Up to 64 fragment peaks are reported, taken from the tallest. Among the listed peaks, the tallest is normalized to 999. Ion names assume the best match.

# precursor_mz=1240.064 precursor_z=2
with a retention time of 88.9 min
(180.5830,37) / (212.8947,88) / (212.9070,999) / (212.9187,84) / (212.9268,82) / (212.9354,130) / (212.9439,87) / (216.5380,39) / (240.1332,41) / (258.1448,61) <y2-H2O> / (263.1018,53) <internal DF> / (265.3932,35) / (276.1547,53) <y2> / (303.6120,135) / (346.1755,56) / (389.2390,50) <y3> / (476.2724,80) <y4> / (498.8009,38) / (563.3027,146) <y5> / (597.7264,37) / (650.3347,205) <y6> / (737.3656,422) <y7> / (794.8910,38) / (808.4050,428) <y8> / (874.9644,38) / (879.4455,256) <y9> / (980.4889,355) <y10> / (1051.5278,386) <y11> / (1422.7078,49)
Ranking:
  [+42.0106]-C[+57.0215]YVALDFEQEMATAASSSSLEK (probable)
PTMs: acetylation on the N-terminus and carbamidomethylation on C1; Calculated mass: 2478.0931 Da; Backbone bonds with an ion: 10 of 21; Observed mass: 2478.113 Da

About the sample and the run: Material from Homo sapiens was analysed. Experimental condition: strain: primary adipose-derived stem cells; medium: StemPro E8 serum- and albumin-free medium; time: 24 h preconditioning; method: nanoUPLC C18 reversed phase, Q Exactive Plus, positive mode, label-free. Fragmentation mode: HCD.